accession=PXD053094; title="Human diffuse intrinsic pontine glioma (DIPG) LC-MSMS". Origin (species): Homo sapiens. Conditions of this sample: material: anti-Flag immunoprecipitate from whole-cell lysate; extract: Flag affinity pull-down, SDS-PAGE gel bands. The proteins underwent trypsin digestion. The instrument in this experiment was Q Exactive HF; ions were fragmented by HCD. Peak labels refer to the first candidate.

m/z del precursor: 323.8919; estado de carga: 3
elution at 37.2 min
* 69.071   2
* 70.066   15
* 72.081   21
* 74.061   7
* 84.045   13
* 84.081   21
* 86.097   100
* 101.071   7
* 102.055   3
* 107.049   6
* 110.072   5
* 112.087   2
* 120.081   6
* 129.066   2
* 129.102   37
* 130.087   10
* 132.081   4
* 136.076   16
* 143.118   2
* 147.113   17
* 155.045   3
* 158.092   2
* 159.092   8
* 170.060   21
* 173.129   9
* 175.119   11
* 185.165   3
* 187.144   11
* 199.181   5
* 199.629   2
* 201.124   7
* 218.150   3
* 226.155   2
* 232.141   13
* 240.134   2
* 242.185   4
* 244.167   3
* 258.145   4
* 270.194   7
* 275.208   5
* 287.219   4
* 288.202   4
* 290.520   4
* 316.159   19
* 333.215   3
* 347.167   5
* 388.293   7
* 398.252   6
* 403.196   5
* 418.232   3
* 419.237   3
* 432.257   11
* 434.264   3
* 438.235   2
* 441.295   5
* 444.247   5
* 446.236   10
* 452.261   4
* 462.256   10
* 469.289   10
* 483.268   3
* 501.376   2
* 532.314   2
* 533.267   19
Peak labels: 147.113 = y(1)+ | 74.061 = y(1)++ | 275.208 = y(2)+ | 388.293 = y(3)+ | 501.376 = y(4)+ | 270.194 = b(2)+ | 398.252 = b(3)+ | 199.629 = b(3)++ | 469.289 = b(4)+ | 129.102 = y(1)-H2O+ | 130.087 = y(1)-NH3+ | 452.261 = b(4)-NH3+ | 441.295 = a(4)+ | 84.045 = imm(Q-NH3) | 84.081 = imm(K-NH3) | 86.097 = imm(L/I) | 101.071 = imm(Q) | 112.087 = imm(R-NH3)
Call: RLQAIIKK
ID confidence: high
Mods: none; Molecular formula: C44H84N14O10; Theoretical neutral mass: 968.6495 Da; Precursor error: +4.5 ppm; Bond coverage: 6 of 7; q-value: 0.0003; Precursor neutral mass: 968.654 Da; Residues the ladder does not order: R1-L2